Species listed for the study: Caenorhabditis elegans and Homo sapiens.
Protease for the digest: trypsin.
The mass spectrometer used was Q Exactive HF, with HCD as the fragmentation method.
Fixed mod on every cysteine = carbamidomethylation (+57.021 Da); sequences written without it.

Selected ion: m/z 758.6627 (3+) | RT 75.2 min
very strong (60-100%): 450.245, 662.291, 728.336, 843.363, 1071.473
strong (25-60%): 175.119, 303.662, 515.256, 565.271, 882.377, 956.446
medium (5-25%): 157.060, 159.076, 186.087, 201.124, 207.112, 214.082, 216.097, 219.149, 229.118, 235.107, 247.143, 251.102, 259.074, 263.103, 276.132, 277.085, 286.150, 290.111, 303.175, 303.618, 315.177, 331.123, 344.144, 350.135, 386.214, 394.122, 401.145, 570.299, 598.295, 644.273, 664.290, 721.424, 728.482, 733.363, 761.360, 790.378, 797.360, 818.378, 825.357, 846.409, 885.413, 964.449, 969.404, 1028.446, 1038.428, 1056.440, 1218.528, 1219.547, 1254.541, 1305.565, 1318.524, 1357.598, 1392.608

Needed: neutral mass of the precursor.
From (m/z − 1.00728) × 3 we get 2272.966 Da.

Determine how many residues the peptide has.
19 residues long.

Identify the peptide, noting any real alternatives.
RSAAEM(+15.99)YGSSFDLDYDFQR [0.99]

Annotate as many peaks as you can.
175.119 [y1] | 303.175 [y2] | 450.245 [y3] | 565.271 [y4] | 728.336 [y5] | 843.363 [y6] | 956.446 [y7] | 1071.473 [y8] | 1305.565 [y10] | 1392.608 [y11] | 315.177 [b3] | 386.214 [b4] | 515.256 [b5] | 662.291 [b6] | 825.357 [b7] | 882.377 [b8] | 969.404 [b9] | 1056.440 [b10] | 1318.524 [b12] | 286.150 [y2-NH3] | 598.295 [b6-CH4SO] | 761.360 [b7-CH4SO] | 818.378 [b8-CH4SO] | 1038.428 [b10-H2O] | 1254.541 [b12-CH4SO] | 797.360 [a7] | 1028.446 [a10] | 159.076 [SA internal] | 201.124 [DL-CO internal] | 207.112 [SF-CO internal] | 229.118 [DL internal] | 235.107 [SF internal] | 259.074 [EM(+15.99)-H2O internal] | 263.103 [FD internal] | 276.132 [FQ internal] | 277.085 [EM(+15.99) internal] | 344.144 [DLD internal] | 350.135 [SFD internal] | 394.122 [DYD internal]